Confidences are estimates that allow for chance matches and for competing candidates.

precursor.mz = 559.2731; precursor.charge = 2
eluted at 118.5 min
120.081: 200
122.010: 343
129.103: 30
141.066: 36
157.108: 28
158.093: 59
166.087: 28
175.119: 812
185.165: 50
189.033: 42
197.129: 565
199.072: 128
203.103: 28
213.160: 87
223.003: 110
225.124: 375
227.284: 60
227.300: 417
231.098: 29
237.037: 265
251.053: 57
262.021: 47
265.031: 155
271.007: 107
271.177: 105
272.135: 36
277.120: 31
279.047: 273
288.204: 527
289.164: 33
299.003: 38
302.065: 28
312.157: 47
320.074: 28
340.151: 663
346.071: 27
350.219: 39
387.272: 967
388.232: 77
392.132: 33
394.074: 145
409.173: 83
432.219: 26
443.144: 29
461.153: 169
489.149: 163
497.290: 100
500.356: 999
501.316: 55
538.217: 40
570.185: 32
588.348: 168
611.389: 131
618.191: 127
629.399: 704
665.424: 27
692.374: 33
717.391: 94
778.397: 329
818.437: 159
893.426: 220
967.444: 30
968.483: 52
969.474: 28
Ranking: {"(-17.03)-QLDC(+45.99)ELVIR": "toss-up", "(-17.03)-QLDC(+45.99)EIVIR": "toss-up"}
I/L variants: identical fragment masses.
Observed mass: 1116.532 Da
Labelled peaks (best match): y1-18 = 157.108, y1-17 = 158.093, y1 = 175.119, LV-28 internal = 185.165, a2 = 197.129, LV internal = 213.160, b2 = 225.124, DC(+45.99)-28 internal = 237.037, C(+45.99)E-28 internal = 251.053, DC(+45.99) internal = 265.031, y2-17 = 271.177, C(+45.99)E internal = 279.047, y2 = 288.204, a3 = 312.157, b3 = 340.151, y3 = 387.272, C(+45.99)EL internal = 392.132, DC(+45.99)E internal = 394.074, a4 = 461.153, b4 = 489.149, y4 = 500.356, y5-18 = 611.389, b5 = 618.191, y5 = 629.399, y6 = 778.397, y7 = 893.426

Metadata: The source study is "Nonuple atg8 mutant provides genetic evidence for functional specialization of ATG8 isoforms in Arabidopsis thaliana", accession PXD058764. The sample was obtained from Arabidopsis thaliana. Sample details: strain: Col-0; material: seedlings, 7-day-old; extract: streptavidin pull-down of biotinylated proteins, on-bead trypsin digest. Protein digestion was performed with trypsin. Spectra were recorded on Orbitrap Exploris 480 using HCD fragmentation.